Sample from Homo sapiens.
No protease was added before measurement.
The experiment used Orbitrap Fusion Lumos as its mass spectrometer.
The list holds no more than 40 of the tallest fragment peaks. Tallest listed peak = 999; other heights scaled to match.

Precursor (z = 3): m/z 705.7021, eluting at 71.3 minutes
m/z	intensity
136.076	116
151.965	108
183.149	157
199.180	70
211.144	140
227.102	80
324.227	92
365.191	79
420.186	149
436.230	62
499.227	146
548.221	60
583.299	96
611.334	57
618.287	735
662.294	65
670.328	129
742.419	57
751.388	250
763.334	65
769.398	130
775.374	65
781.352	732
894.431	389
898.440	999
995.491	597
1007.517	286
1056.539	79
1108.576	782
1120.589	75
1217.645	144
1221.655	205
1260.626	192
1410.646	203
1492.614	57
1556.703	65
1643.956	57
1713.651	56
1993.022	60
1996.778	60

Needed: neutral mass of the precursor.
Take the m/z, subtract 1.00728, multiply what remains by 3, and you get 2114.084 Da.

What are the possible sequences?
NLHAFSVEPLLIYPTHYT
Confidence in the match: 99%

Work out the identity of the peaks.
imm(Y) = 136.08 | int(PL-CO) = 183.15 | int(PL) = 211.14 | int(EP) = 227.10 | int(PLL) = 324.23 | b3 = 365.19 | y3 = 420.19 | b4 = 436.23 | int(YPTH) = 499.23 | b5 = 583.30 | b11++ = 611.33 | y5 = 618.29 | b6 = 670.33 | b7-H2O = 751.39 | y6-H2O = 763.33 | b7 = 769.40 | y6 = 781.35 | y7 = 894.43 | b8 = 898.44 | b9 = 995.49 | y8 = 1007.52 | b10 = 1108.58 | y9 = 1120.59 | y10 = 1217.65 | b11 = 1221.66

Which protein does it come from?
Procollagen galactosyltransferase 1 (COLGALT1, Q8NBJ5), residues 545 to 562.

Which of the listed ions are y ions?
y3, y5, y6, y7, y8, y9 and y10.

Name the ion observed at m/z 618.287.
What appears at m/z 618.287 is y5, namely the last 5 residues (PTHYT), charge 1+.